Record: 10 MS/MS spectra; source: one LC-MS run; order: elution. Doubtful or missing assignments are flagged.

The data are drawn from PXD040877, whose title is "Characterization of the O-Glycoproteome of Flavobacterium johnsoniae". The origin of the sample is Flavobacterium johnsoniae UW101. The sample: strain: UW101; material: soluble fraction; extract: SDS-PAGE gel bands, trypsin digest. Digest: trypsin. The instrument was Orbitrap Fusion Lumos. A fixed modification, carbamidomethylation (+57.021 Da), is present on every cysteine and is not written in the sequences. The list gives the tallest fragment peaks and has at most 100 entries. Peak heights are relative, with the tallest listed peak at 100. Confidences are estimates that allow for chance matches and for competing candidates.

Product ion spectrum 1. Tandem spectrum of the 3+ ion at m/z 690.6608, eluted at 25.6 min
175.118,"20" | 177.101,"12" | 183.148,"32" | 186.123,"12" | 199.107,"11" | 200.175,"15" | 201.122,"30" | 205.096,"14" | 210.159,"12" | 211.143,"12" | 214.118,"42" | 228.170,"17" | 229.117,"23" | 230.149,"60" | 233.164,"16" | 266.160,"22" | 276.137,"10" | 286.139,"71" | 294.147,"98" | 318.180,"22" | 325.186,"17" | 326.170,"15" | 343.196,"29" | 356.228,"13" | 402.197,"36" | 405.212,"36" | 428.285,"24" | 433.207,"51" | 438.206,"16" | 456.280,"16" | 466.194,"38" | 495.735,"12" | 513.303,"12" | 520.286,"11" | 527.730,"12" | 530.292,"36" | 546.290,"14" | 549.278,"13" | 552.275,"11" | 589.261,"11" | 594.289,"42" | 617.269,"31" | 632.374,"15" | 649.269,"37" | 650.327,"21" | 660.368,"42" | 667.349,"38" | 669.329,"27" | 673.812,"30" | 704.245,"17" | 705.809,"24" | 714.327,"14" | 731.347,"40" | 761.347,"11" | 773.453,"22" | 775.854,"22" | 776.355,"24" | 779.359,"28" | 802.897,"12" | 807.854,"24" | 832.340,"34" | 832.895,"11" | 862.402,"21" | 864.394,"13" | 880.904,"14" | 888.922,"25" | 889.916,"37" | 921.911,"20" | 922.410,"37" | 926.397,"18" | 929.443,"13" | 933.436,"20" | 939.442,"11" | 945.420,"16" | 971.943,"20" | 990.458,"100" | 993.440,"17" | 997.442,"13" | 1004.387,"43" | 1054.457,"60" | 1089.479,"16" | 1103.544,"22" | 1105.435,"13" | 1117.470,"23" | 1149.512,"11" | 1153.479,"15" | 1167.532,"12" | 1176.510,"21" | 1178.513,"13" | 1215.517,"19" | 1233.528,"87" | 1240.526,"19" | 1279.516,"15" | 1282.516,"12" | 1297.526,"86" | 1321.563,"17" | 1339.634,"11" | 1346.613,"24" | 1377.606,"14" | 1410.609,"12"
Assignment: KVDLGFIGSCM[Dioxidation]VHKGDM[Oxidation]K (prob. 0.60); alternatively something else (prob. 0.40)
Fragment ions: 294.147: y(2) +M[Oxidation]K | 466.194: y(4) +GD | 594.289: y(5) +K | 731.347: y(6) +H | 993.440: y(8) +M[Dioxidation]V | 1153.479: y(9) +C | 1297.526: y(11) +GS | 649.269: y(11)^2 | 1410.609: y(12) +I | 705.809: y(12)^2 | 807.854: y(14)^2 +GF | 864.394: y(15)^2 +L | 921.911: y(16)^2 +D | 228.170: b(2) +KV | 343.196: b(3) +D | 456.280: b(4) +L | 513.303: b(5) +G | 660.368: b(6) +F | 773.453: b(7) +I | 1339.634: b(12) | 802.897: b(14)^2 +HK | 888.922: b(16)^2 +GD | 230.149: y(2)-64 | 276.137: y(2)-18 | 402.197: y(4)-64 | 530.292: y(5)-64 | 667.349: y(6)-64 | 714.327: y(6)-17 | 929.443: y(8)-64 | 1089.479: y(9)-64 | 1176.510: y(10)-64 | 1233.528: y(11)-64 | 1279.516: y(11)-18 | 617.269: y(11)-64^2 | 1346.613: y(12)-64 | 673.812: y(12)-64^2 | 775.854: y(14)-64^2 | 889.916: y(16)-64^2 | 210.159: b(2)-18 | 211.143: b(2)-17 | 325.186: b(3)-18 | 326.170: b(3)-17 | 200.175: a(2) | 428.285: a(4) | 632.374: a(6) | 669.329: p-64^3 | 286.139: int(DLG) | 318.180: int(LGF) | 405.212: int(FIGS) | 433.207: int(DLGF) | 438.206: int(HKGD) | 776.355: y(14)-64^2 isotope | 922.410: y(16)^2 isotope

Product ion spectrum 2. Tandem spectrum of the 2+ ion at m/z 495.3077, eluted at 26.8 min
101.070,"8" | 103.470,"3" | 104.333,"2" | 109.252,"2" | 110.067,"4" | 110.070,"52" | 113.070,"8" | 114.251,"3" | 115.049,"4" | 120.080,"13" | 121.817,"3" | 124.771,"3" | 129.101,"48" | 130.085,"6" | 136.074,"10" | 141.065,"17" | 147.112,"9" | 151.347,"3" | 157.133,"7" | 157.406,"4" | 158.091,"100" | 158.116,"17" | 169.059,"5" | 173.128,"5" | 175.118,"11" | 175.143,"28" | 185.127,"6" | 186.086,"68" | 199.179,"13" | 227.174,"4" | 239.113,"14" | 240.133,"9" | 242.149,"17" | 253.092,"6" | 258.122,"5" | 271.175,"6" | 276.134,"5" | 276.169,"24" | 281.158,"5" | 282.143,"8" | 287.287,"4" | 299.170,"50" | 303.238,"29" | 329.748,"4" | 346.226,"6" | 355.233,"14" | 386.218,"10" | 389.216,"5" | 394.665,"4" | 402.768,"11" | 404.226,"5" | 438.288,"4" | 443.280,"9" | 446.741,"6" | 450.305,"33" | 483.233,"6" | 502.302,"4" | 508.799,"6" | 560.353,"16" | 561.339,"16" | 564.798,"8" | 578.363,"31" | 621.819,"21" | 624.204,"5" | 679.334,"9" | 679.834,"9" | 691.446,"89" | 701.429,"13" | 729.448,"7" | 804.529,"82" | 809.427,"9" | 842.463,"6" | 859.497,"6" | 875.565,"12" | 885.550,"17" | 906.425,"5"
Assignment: NALLQFK[Dimethyl]K (prob. 0.70); alternatively NALLQFKK[Dimethyl] (prob. 0.20)
The site of the modification is ambiguous.
Fragment ions for the leading candidate: 147.112: y(1) +K | 303.238: y(2) +K[Dimethyl] | 450.305: y(3) +F | 578.363: y(4) +Q | 691.446: y(5) +L | 346.226: y(5)^2 | 804.529: y(6) +L | 402.768: y(6)^2 | 875.565: y(7) +A | 438.288: y(7)^2 | 186.086: b(2) +NA | 299.170: b(3) +L | 129.101: y(1)-18 | 130.085: y(1)-17 | 560.353: y(4)-18 | 561.339: y(4)-17 | 169.059: b(2)-17 | 281.158: b(3)-18 | 282.143: b(3)-17 | 158.091: a(2) | 271.175: a(3) | 157.133: int(AL-28) | 185.127: int(AL) | 199.179: int(LL-28) | 227.174: int(LL) | 242.149: int(LQ) | 276.134: int(QF) | 355.233: int(LLQ) | 389.216: int(LQF) | 502.302: int(LLQF) | 101.070: Imm-Q | 120.080: Imm-F

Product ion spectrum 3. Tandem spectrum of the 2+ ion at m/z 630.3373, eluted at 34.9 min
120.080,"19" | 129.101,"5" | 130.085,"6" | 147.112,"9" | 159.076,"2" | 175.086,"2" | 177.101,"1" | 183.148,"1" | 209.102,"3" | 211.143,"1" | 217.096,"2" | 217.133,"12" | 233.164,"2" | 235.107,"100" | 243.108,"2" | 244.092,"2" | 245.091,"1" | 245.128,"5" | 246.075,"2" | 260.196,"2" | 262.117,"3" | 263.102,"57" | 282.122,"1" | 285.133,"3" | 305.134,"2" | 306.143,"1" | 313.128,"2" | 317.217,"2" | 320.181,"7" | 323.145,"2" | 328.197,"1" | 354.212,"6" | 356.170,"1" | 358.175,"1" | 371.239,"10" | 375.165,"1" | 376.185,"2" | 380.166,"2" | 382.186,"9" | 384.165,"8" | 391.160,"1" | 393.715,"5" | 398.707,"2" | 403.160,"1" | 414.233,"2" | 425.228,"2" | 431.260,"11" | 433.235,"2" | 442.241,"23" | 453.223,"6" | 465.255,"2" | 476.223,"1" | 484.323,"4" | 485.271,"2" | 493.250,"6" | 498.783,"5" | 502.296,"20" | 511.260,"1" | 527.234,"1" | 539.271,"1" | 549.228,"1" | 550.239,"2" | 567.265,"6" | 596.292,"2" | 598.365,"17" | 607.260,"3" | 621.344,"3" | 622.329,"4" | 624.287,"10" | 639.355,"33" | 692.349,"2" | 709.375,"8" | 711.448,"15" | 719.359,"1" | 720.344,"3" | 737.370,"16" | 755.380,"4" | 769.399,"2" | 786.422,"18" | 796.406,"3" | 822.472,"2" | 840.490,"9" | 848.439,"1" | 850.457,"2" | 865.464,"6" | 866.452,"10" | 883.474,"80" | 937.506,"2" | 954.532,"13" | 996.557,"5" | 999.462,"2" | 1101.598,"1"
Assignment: TGFNEINLPAR[Dimethyl] (prob. 0.85); alternatively something else (prob. 0.15)
Modified residues: dimethylation on R11; Bond coverage: 7 of 10
Fragment ions: 371.239: y(3) +PAR[Dimethyl] | 484.323: y(4) +L | 598.365: y(5) +N | 711.448: y(6) +I | 840.490: y(7) +E | 954.532: y(8) +N | 1101.598: y(9) +F | 159.076: b(2) +TG | 306.143: b(3) +F | 549.228: b(5) +NE | 354.212: y(3)-17 | 822.472: y(7)-18 | 937.506: y(8)-17 | 403.160: b(4)-17 | 120.080: Imm-F

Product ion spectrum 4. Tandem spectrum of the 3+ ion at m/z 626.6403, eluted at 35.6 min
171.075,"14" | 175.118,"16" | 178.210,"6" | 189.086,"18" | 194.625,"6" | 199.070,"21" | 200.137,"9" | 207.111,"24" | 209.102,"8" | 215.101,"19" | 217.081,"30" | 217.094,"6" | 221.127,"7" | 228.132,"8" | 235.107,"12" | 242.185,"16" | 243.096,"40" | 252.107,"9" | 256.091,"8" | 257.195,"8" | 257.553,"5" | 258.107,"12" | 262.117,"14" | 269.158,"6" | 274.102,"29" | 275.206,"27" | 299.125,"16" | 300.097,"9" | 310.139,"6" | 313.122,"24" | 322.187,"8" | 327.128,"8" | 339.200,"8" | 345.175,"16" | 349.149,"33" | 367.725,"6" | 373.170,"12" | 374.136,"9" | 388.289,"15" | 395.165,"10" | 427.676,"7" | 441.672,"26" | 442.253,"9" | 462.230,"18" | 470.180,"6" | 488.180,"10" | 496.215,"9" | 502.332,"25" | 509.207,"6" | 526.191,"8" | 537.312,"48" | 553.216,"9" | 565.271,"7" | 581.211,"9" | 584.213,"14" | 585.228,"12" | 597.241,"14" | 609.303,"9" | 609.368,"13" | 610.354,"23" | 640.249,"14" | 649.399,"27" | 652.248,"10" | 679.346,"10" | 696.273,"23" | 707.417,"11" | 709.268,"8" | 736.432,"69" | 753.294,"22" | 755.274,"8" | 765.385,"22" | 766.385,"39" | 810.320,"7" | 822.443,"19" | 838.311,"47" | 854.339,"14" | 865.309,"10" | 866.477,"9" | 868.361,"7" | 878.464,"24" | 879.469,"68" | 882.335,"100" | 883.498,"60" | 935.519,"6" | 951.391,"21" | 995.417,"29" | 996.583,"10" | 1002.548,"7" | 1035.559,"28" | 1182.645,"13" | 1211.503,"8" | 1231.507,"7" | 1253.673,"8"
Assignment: [Delta:H(2)C(2)]-TDMNHAGEIFSFNLKK (prob. 0.75); alternatively something else (prob. 0.25)
Fragment ions: 275.206: y(2) +KK | 388.289: y(3) +L | 502.332: y(4) +N | 649.399: y(5) +F | 736.432: y(6) +S | 883.498: y(7) +F | 442.253: y(7)^2 | 996.583: y(8) +I | 1182.645: y(10) +GE | 1253.673: y(11) +A | 243.096: b(2) +[Delta:H(2)C(2)]-TD | 374.136: b(3) +M | 488.180: b(4) +N | 313.122: b(5)^2 +H | 696.273: b(6) +A | 753.294: b(7) +G | 882.335: b(8) +E | 441.672: b(8)^2 | 995.417: b(9) +I | 257.195: y(2)-18 | 866.477: y(7)-17 | 865.309: b(8)-17 | 1211.503: b(11)-18 | 215.101: a(2) | 854.339: a(8) | 258.107: int(AGE) | 349.149: int(SFN) | 395.165: int(HAGE) | 462.230: int(SFNL) | 496.215: int(FSFN)

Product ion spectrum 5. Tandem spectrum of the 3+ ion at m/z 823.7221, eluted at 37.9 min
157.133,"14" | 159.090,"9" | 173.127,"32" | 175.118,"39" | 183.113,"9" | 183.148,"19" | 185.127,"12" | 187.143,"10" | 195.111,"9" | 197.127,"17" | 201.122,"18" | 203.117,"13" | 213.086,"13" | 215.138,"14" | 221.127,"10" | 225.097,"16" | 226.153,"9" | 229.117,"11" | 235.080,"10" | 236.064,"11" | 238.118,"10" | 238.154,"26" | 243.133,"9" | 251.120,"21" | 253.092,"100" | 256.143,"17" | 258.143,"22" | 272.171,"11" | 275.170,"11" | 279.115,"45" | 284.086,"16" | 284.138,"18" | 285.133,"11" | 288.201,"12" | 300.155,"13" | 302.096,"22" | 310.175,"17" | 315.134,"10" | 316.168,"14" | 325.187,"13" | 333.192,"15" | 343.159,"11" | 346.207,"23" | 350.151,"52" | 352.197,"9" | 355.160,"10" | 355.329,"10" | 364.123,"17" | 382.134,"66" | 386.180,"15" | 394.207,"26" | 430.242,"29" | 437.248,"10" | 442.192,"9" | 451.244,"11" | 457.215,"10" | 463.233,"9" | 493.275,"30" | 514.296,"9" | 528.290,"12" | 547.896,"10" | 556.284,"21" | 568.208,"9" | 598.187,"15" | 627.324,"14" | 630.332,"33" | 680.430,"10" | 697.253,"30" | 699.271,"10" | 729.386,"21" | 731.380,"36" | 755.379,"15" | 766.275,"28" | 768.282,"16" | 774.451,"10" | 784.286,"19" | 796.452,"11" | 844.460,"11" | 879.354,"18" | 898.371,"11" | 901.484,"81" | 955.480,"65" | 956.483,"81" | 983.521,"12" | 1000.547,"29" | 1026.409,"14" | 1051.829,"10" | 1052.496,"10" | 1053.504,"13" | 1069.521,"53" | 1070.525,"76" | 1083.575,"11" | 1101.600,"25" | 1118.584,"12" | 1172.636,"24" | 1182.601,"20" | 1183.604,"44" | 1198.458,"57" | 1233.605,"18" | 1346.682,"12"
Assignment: DHEWESIEGDVATVGITHFAQK (prob. 0.75); alternatively something else (prob. 0.25)
Fragment ions: 275.170: y(2) +QK | 346.207: y(3) +A | 493.275: y(4) +F | 630.332: y(5) +H | 731.380: y(6) +T | 844.460: y(7) +I | 901.484: y(8) +G | 451.244: y(8)^2 | 1000.547: y(9) +V | 1101.600: y(10) +T | 1172.636: y(11) +A | 253.092: b(2) +DH | 382.134: b(3) +E | 568.208: b(4) +W | 697.253: b(5) +E | 784.286: b(6) +S | 1026.409: b(8) +IE | 1198.458: b(10) +GD | 258.143: y(2)-17 | 983.521: y(9)-17 | 235.080: b(2)-18 | 364.123: b(3)-18 | 766.275: b(6)-18 | 879.354: b(7)-18 | 225.097: a(2) | 284.086: int(EGD-18) | 300.155: int(IEG) | 302.096: int(EGD) | 343.159: int(GDVA) | 352.197: int(ITH) | 386.180: int(THF) | 457.215: int(THFA) | 159.090: Imm-W

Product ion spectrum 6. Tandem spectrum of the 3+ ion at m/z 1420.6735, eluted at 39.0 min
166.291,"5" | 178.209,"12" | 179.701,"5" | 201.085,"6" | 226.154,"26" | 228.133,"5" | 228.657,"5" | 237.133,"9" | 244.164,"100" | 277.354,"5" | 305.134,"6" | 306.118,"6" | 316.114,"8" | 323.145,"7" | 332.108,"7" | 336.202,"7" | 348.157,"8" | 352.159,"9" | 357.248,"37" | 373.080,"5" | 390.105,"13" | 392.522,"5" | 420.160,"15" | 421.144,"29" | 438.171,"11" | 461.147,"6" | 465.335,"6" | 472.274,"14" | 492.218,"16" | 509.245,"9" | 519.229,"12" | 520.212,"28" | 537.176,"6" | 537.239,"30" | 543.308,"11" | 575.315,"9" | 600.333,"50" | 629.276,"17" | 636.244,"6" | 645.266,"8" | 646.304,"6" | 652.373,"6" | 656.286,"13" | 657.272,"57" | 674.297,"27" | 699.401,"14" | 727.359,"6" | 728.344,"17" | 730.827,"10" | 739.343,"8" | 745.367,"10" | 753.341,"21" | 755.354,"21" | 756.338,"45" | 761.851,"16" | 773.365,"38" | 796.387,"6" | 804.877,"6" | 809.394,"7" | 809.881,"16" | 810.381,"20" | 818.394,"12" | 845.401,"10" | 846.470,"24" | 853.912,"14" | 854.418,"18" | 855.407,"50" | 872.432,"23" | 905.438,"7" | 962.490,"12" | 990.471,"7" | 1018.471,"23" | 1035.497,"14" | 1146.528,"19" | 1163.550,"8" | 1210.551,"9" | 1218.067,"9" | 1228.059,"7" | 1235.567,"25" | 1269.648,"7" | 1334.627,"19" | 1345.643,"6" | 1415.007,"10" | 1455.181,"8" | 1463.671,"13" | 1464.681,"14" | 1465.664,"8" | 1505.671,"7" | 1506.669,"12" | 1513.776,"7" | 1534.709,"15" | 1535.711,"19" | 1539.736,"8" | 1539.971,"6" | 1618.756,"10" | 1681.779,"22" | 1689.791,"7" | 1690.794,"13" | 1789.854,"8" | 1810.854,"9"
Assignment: QGHDVHVVYQTSGNIAVTDDEALKFAEVCNDFVGADLPK as its M+1 isotope (prob. 0.99)
Modified residues: only the fixed ones; Bond coverage: 24 of 38
Fragment ions: 244.164: y(2) +PK | 357.248: y(3) +L | 472.274: y(4) +D | 543.308: y(5) +A | 600.333: y(6) +G | 699.401: y(7) +V | 846.470: y(8) +F | 1235.567: y(11) +CND | 1334.627: y(12) +V | 1463.671: y(13) +E | 1534.709: y(14) +A | 1681.779: y(15) +F | 905.438: y(16)^2 +K | 323.145: b(3) +QGH | 438.171: b(4) +D | 537.239: b(5) +V | 674.297: b(6) +H | 773.365: b(7) +V | 872.432: b(8) +V | 1035.497: b(9) +Y | 1163.550: b(10) +Q | 761.851: b(14)^2 | 818.394: b(15)^2 +I | 853.912: b(16)^2 +A | 226.154: y(2)-18 | 1539.736: y(29)-18^2 | 305.134: b(3)-18 | 306.118: b(3)-17 | 420.160: b(4)-18 | 421.144: b(4)-17 | 519.229: b(5)-18 | 520.212: b(5)-17 | 656.286: b(6)-18 | 657.272: b(6)-17 | 755.354: b(7)-18 | 756.338: b(7)-17 | 854.418: b(8)-18 | 855.407: b(8)-17 | 1018.471: b(9)-17 | 509.245: b(9)-18^2 | 1146.528: b(10)-17 | 1505.671: b(14)-17 | 753.341: b(14)-17^2 | 1618.756: b(15)-17 | 809.394: b(15)-18^2 | 809.881: b(15)-17^2 | 1689.791: b(16)-17 | 845.401: b(16)-17^2 | 646.304: a(6) | 745.367: a(7) | 201.085: int(EA) | 228.133: int(NI) | 237.133: int(VH) | 316.114: int(DEA) | 332.108: int(TDD) | 336.202: int(VHV) | 352.159: int(HDV) | 390.105: int(CND) | 461.147: int(TDDE) | 537.176: int(CNDF) | 810.381: b(15)-17^2 isotope | 1464.681: y(13) isotope | 1506.669: b(14)-17 isotope | 1535.711: y(14) isotope | 1690.794: b(16)-17 isotope

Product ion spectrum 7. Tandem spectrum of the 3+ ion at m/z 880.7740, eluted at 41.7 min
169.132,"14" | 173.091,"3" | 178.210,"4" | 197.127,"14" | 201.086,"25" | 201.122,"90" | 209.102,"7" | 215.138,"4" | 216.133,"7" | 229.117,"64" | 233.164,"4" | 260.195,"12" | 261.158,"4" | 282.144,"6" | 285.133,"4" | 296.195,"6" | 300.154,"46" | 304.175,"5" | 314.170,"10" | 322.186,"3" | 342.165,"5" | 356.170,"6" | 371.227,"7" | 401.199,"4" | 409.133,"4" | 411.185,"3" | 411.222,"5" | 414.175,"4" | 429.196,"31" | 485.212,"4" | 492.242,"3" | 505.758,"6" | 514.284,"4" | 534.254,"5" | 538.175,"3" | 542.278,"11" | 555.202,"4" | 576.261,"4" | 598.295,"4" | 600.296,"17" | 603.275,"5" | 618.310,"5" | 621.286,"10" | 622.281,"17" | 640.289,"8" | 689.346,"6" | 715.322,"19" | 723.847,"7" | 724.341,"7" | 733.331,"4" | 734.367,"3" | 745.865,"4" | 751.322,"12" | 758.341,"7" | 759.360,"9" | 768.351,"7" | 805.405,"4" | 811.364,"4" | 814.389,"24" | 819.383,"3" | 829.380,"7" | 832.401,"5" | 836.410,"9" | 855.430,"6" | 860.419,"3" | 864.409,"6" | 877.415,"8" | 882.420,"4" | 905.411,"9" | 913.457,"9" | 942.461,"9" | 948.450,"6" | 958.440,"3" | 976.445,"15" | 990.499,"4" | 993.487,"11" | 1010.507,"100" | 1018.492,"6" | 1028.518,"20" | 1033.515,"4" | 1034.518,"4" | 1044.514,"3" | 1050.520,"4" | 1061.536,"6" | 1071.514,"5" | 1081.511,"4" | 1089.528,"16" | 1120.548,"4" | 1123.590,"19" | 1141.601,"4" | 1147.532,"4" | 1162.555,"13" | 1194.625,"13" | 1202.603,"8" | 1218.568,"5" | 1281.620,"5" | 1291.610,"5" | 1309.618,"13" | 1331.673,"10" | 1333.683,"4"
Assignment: no reliable match

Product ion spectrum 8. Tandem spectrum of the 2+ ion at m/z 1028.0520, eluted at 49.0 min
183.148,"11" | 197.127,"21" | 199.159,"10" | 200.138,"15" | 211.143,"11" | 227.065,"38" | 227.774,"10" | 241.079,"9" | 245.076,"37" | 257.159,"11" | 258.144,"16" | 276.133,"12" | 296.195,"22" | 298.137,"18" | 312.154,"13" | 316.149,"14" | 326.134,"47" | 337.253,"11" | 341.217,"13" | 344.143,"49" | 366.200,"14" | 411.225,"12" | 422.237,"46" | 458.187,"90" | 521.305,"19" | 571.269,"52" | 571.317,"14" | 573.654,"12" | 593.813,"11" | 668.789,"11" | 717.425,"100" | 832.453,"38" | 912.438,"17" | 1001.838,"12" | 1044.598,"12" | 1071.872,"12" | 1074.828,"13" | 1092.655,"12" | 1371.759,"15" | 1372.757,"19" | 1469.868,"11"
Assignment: [Acetyl]-DSVNIIGNGVVIDPVVFQK (prob. 0.90)
Modified residues: acetylation on the N-terminus; Bond coverage: 11 of 18
Fragment ions: 422.237: y(3) +FQK | 521.305: y(4) +V | 717.425: y(6) +PV | 832.453: y(7) +D | 1044.598: y(9) +VI | 1371.759: y(13) | 245.076: b(2) +[Acetyl]-DS | 344.143: b(3) +V | 458.187: b(4) +N | 571.269: b(5) +I | 912.438: b(9) | 257.159: y(2)-18 | 258.144: y(2)-17 | 227.065: b(2)-18 | 326.134: b(3)-18 | 316.149: a(3) | 197.127: int(PV) | 276.133: int(FQ) | 296.195: int(PVV) | 312.154: int(DPV) | 341.217: int(NII) | 411.225: int(DPVV) | 571.317: int(PVVFQ) | 1372.757: y(13) isotope

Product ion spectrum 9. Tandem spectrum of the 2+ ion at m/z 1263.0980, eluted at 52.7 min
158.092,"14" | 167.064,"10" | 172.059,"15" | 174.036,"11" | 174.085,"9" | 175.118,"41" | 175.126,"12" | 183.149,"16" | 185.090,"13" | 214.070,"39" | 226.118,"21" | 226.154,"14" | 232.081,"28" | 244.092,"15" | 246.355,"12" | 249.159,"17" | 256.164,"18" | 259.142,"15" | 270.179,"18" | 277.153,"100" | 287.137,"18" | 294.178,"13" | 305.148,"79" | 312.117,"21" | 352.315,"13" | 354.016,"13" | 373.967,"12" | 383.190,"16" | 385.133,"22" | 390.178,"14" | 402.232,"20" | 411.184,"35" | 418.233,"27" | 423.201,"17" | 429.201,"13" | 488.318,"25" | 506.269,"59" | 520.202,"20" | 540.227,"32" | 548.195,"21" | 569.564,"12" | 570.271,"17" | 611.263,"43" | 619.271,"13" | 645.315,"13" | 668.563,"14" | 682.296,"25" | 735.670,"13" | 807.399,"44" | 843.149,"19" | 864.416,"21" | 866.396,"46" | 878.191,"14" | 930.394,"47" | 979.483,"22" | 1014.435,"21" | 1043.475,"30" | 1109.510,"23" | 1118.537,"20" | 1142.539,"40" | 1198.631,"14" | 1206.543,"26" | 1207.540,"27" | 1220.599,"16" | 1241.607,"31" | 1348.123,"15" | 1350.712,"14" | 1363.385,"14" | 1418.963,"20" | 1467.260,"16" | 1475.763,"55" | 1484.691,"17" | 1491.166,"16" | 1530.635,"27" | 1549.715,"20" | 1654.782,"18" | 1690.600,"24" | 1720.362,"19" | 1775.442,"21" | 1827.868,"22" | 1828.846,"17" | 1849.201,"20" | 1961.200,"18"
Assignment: [Acetyl]-VYIFGNAGLNEVYISSADFM[Oxidation]TR (prob. 0.90)
Modified residues: acetylation on the N-terminus and oxidation on M20; Bond coverage: 11 of 21
Fragment ions: 175.118: y(1) +R | 423.201: y(3) +M[Oxidation]T | 570.271: y(4) +F | 930.394: y(8) | 1043.475: y(9) +I | 1206.543: y(10) +Y | 305.148: b(2) +[Acetyl]-VY | 418.233: b(3) +I | 807.399: b(7) | 864.416: b(8) +G | 1220.599: b(11) +LNE | 158.092: y(1)-17 | 259.142: y(2)-17 | 506.269: y(4)-64 | 866.396: y(8)-64 | 979.483: y(9)-64 | 1142.539: y(10)-64 | 1241.607: y(11)-64 | 1484.691: y(13)-64 | 287.137: b(2)-18 | 277.153: a(2) | 390.178: int(FGNA) | 1207.540: y(10) isotope

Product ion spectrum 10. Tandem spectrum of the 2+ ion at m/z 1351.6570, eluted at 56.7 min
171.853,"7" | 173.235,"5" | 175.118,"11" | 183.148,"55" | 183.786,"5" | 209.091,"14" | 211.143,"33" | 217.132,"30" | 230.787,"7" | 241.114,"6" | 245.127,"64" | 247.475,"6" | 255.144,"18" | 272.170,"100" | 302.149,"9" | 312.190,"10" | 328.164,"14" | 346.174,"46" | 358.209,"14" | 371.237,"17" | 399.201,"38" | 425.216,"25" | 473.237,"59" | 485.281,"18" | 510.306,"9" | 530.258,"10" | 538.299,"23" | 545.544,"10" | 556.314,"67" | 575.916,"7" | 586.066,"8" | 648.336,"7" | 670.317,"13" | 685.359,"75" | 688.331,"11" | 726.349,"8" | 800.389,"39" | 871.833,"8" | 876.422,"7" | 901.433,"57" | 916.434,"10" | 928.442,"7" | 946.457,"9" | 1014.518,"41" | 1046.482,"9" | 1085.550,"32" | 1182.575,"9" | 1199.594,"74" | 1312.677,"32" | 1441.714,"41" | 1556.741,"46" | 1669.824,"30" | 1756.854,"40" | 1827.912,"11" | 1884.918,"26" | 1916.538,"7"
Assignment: [Delta:H(2)C(2)]-FATPIFDGASLDEINALTDEANVPR (prob. 0.85); alternatively something else (prob. 0.15)
Modified residues: an acetaldehyde adduct on the N-terminus; Bond coverage: 20 of 24
Fragment ions: 175.118: y(1) +R | 272.170: y(2) +P | 371.237: y(3) +V | 485.281: y(4) +N | 685.359: y(6) +EA | 800.389: y(7) +D | 901.433: y(8) +T | 1014.518: y(9) +L | 1085.550: y(10) +A | 1199.594: y(11) +N | 1312.677: y(12) +I | 1441.714: y(13) +E | 1556.741: y(14) +D | 1669.824: y(15) +L | 1756.854: y(16) +S | 1827.912: y(17) +A | 1884.918: y(18) +G | 245.127: b(2) +[Delta:H(2)C(2)]-FA | 346.174: b(3) +T | 556.314: b(5) +PI | 946.457: b(9) | 255.144: y(2)-17 | 1182.575: y(11)-17 | 328.164: b(3)-18 | 425.216: b(4)-18 | 538.299: b(5)-18 | 928.442: b(9)-18 | 217.132: a(2) | 183.148: int(PI-28) | 211.143: int(PI) | 312.190: int(TPI) | 358.209: int(PIF) | 473.237: int(PIFD) | 530.258: int(PIFDG)